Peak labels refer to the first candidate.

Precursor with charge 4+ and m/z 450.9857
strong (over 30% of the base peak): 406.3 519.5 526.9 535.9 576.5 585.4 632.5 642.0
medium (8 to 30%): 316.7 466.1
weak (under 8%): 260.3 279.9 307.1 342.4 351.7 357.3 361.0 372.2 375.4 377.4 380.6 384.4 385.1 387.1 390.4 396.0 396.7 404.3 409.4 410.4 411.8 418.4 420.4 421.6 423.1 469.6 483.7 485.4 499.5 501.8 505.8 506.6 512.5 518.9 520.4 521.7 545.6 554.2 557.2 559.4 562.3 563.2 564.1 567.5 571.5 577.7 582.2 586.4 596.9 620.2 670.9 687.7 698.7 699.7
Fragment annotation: y3+ 406.3 | y4+ 519.5 | y5+ 632.5 | y5++ 316.7 | b10++ 535.9 | b11++ 585.4 | b12++ 642.0 | b13+++ 466.1 | b10-H2O++ 526.9 | b11-H2O++ 576.5 | y4+ iso1 520.4
Peptide candidates:
1. KSEHATEGETVILVC(+57.02)K	90%
Modifications: carbamidomethylation on C15 | Elemental formula: C76H129N21O27S | Theoretical neutral mass: 1799.9087 Da | Intensity explained: 72% | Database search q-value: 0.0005 | Species: Bos taurus | Measured neutral mass: 1799.914 Da

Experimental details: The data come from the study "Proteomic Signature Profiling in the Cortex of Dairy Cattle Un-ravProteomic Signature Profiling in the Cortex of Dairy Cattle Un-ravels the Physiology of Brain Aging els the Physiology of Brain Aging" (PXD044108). The sample is from Bos taurus. The protease here was trypsin. Acquisition: CID on LTQ Orbitrap. Fragment m/z values are accurate only to about 0.5.